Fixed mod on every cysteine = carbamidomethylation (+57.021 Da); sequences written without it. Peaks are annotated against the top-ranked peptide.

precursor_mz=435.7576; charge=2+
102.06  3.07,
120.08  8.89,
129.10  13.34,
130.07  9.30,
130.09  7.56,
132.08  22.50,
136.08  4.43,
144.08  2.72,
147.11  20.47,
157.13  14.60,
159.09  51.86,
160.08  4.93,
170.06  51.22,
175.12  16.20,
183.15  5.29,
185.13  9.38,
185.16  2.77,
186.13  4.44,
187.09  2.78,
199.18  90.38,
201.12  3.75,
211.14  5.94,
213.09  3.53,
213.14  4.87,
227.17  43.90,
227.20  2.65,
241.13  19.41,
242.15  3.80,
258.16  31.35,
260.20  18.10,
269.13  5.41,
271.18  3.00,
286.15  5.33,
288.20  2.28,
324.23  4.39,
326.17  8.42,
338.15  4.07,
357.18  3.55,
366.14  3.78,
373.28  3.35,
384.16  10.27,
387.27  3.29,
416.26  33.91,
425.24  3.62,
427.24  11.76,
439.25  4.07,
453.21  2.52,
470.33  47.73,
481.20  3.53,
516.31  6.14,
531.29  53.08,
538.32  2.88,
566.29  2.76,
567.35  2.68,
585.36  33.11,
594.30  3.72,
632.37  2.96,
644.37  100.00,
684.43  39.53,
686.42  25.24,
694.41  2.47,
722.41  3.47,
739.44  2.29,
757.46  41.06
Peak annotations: 129.10 is y1-H2O; 130.09 is y1-NH3; 147.11 is y1; 159.09 is immonium W; 258.16 is a2; 260.20 is y2; 286.15 is b2; 324.23 is int(PIL); 326.17 is int(DPI); 373.28 is y3; 425.24 is int(VDPI); 427.24 is prec-NH3^2; 439.25 is int(DPIL); 470.33 is y4; 567.35 is y5-H2O; 585.36 is y5; 684.43 is y6
Likeliest peptide: WVDPILK 0.99
PTMs: none
Calculated mass: 869.5011 Da
Mass error: -0.5 ppm
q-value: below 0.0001
Neutral mass: 869.501 Da
Stretches of unproven order: none

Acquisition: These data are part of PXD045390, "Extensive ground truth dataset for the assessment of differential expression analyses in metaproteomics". Proteins were subjected to digestion with trypsin. MS/MS on Orbitrap Exploris 480, fragmentation by HCD.